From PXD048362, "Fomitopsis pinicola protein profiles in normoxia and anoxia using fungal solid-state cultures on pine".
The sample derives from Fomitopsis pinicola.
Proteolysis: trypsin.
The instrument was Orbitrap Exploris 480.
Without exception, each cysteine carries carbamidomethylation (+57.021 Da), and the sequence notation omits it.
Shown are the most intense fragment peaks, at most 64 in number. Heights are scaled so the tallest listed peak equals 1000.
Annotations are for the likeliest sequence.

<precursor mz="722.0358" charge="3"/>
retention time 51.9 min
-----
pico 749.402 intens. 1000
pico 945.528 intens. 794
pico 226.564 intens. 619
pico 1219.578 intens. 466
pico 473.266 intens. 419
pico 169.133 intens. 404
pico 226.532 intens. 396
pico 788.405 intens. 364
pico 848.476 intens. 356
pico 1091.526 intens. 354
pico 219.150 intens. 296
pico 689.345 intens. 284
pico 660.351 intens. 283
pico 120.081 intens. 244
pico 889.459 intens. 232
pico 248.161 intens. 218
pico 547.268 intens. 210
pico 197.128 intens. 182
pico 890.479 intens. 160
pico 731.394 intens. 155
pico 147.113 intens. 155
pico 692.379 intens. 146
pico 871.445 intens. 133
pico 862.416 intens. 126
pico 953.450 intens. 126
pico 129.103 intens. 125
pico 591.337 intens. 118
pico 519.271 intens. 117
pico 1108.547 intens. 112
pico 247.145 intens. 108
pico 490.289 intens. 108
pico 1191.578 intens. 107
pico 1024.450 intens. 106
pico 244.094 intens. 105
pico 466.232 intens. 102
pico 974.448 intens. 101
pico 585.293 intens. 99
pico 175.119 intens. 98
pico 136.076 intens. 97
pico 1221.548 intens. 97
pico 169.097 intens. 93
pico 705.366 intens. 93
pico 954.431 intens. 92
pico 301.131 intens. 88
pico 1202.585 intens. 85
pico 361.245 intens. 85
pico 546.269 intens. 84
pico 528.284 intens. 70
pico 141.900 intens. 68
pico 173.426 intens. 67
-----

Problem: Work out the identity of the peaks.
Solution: {"749.402": "y7", "945.528": "y9", "1219.578": "b10", "473.266": "y9(2+)", "169.133": "PV-CO internal", "788.405": "b6", "848.476": "y8", "1091.526": "b9", "219.150": "a2", "660.351": "b5", "120.081": "immonium F", "889.459": "b7", "248.161": "y2", "547.268": "b4", "197.128": "PV internal", "731.394": "y7-H2O", "147.113": "y1", "692.379": "y6", "871.445": "b7-H2O", "129.103": "y1-H2O", "591.337": "y5", "519.271": "a4", "247.145": "b2", "490.289": "y4", "1191.578": "a10", "244.094": "DQ internal", "585.293": "PVGTTE internal", "136.076": "immonium Y", "301.131": "YH internal", "361.245": "y3", "546.269": "b9(2+)", "528.284": "y10-H2O(2+)"}

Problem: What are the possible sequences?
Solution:
#1 VFYHLQTSDQPVGTTELTK (prob. 99%)